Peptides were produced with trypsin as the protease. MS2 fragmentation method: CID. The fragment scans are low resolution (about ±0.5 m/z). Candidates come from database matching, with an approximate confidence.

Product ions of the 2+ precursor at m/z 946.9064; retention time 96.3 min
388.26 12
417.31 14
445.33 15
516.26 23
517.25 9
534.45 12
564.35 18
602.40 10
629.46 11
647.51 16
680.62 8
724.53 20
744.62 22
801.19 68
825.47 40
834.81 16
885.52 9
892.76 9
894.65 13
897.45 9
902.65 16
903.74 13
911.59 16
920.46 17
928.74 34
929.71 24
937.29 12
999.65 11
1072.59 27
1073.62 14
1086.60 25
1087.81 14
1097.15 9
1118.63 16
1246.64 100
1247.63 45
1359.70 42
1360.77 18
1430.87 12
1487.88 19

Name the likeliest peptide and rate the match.
EYLGAIC(+57.02)SC(+71.04)TC(+57.02)FGGQR (highly likely, 90%)

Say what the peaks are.
b3-H2O (388.26) | y4 (417.31) | b4-H2O (445.33) | b5 (534.45) | y5 (564.35) | b6-H2O (629.46) | b6 (647.51) | y11++ (680.62) | y6 (724.53) | y13++ (744.62) | y14++ (801.19) | y7 (825.47) | b8 (894.65) | y8 (999.65) | y9 (1086.60) | y10 (1246.64) | y10 isotope (1247.63) | y11 (1359.70) | y11 isotope (1360.77) | y12 (1430.87) | y13 (1487.88)

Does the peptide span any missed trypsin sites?
No.